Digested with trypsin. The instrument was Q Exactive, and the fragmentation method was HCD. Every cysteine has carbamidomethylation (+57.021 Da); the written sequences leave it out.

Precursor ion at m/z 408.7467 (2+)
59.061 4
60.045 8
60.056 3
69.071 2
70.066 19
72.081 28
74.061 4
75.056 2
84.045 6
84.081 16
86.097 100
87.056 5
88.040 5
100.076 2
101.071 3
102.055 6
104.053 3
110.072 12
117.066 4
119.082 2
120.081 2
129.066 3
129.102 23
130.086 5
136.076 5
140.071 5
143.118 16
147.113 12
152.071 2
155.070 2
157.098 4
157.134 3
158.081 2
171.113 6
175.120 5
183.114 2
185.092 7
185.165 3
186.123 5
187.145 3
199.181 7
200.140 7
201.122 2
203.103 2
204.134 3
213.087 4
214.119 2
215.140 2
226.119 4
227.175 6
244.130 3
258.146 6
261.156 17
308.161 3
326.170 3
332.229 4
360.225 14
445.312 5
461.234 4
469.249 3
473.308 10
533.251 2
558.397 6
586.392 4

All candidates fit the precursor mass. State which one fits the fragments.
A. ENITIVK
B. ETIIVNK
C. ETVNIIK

Chosen: B (ETIIVNK).

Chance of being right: 99%
Assigned peaks:
imm V	72.081
imm T	74.061
imm E-H2O	84.045
imm K-NH3	84.081
imm L/I	86.097
imm N	87.056
a1	102.055
y1-H2O	129.102
y1-NH3	130.086
y1	147.113
VN-CO internal	186.123
TI-CO internal	187.145
II-CO internal	199.181
a2	203.103
b2-H2O	213.087
VN internal	214.119
TI internal	215.140
II internal	227.175
y2-NH3	244.130
y2	261.156
b3-H2O	326.170
y3	360.225
y4	473.308
y5	586.392